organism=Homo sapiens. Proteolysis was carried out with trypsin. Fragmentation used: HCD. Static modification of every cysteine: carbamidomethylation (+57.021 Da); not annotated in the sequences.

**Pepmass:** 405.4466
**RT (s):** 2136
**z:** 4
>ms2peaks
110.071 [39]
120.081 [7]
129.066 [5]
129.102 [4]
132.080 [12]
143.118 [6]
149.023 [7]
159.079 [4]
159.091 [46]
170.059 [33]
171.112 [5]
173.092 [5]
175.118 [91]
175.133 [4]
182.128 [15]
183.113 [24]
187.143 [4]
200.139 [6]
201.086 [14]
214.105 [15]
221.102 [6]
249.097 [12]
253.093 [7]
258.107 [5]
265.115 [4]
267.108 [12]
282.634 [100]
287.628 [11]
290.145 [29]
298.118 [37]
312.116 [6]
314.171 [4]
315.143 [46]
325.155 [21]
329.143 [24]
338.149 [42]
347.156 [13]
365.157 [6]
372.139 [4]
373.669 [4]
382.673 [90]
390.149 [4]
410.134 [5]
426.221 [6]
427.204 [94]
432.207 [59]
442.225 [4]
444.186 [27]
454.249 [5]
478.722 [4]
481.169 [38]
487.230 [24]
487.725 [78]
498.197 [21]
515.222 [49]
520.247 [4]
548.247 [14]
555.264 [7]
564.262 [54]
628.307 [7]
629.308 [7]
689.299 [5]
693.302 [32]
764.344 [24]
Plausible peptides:
- WQEALQVAEHHDR [firm, 99%]
Mods: none; Formula: C70H103N23O22; Calculated monoisotopic mass: 1617.7648 Da; Precursor mass error: -4.6 ppm; Backbone bonds with an ion: 11 of 12; From protein: Intraflagellar transport protein 140 homolog (IFT140, Q96RY7)
Labelled peaks: 175.118 is y1, 290.145 is y2, 427.204 is y3, 214.105 is y3++, 564.262 is y4, 282.634 is y4++, 693.302 is y5, 347.156 is y5++, 764.344 is y6, 382.673 is y6++, 432.207 is y7++, 315.143 is b2, 444.186 is b3, 515.222 is b4, 628.307 is b5, 338.149 is y5-H2O++, 373.669 is y6-H2O++, 487.230 is y8-H2O++, 487.725 is y8-NH3++, 298.118 is b2-NH3, 498.197 is b4-NH3, 143.118 is internal VA-CO, 171.112 is internal VA, 173.092 is internal EA-CO, 201.086 is internal EA, 249.097 is internal EH-H2O, 253.093 is internal HD, 258.107 is internal QE, 267.108 is internal EH, 314.171 is internal EAL, 329.143 is internal QEA, 390.149 is internal HHD, 442.225 is internal QEAL, 110.071 is imm(H), 159.091 is imm(W)